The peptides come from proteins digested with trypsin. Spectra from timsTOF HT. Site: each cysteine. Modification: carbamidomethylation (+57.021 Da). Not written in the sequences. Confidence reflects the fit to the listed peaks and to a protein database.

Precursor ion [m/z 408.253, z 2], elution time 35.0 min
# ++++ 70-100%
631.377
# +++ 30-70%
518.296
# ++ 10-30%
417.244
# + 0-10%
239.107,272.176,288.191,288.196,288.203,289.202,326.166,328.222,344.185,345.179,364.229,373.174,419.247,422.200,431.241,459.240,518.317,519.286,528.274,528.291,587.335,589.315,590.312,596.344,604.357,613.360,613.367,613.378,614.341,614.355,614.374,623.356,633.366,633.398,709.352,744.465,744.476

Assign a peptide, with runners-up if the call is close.
AILTELR
Posterior probability: 0.98

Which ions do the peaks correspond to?
288.203: y2
417.244: y3
518.296: y4
631.377: y5
744.465: y6
613.367: y5-H2O
614.355: y5-NH3
328.222: int. ILT

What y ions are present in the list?
y2, y3, y4, y5 and y6.

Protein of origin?
Vitamin B12 import ATP-binding protein BtuD (NEF87_001750, A0ABY6HPL8), residues 262 to 268 (not unique: other genes encoding it, 1).